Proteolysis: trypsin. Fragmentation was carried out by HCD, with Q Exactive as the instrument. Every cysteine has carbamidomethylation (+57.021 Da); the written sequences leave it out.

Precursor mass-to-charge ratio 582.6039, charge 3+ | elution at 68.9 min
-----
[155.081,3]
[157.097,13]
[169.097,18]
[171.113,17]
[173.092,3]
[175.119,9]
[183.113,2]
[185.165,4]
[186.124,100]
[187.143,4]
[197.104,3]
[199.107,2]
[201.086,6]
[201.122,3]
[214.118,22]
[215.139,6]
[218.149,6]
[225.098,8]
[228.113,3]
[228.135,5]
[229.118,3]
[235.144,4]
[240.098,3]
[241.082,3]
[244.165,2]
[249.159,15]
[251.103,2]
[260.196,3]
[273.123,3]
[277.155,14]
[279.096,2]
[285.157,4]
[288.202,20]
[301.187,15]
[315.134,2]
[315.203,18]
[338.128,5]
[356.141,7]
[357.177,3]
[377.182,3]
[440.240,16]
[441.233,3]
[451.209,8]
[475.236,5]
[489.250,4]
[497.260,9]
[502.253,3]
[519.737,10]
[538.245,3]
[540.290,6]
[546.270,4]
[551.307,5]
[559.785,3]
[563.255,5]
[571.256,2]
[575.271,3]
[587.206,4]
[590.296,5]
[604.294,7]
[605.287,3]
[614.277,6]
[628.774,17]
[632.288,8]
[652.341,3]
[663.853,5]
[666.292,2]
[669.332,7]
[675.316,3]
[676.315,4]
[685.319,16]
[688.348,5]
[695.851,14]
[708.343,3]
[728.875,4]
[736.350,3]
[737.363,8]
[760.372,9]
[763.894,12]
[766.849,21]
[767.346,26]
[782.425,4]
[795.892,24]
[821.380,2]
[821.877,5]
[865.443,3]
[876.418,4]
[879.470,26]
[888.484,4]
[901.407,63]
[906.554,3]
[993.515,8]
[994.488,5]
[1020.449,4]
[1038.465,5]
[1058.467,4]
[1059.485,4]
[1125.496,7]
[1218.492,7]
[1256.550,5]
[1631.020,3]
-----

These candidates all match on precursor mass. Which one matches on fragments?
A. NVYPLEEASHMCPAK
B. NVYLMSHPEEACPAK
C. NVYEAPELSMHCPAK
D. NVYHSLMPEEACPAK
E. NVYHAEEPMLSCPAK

Option B, NVYLMSHPEEACPAK. Matched ions (b and y): 9 for A, 18 for B, 7 for C, 11 for D and 7 for E.

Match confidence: 0.99
Explained peaks: 186.124: a2, 201.122: y2-NH3, 214.118: b2, 218.149: y2, 315.203: y3, 338.128: internal MSH-H2O, 356.141: internal MSH, 377.182: b3, 451.209: y8^2, 475.236: y4, 519.737: y9^2, 546.270: y5, 563.255: y10^2, 628.774: y11^2, 675.316: y6, 676.315: y12-H2O^2, 685.319: y12^2, 708.343: b6, 766.849: y13^2, 767.346: y13^2 iso1, 901.407: y8, 1020.449: y9-H2O, 1038.465: y9, 1125.496: y10, 1256.550: y11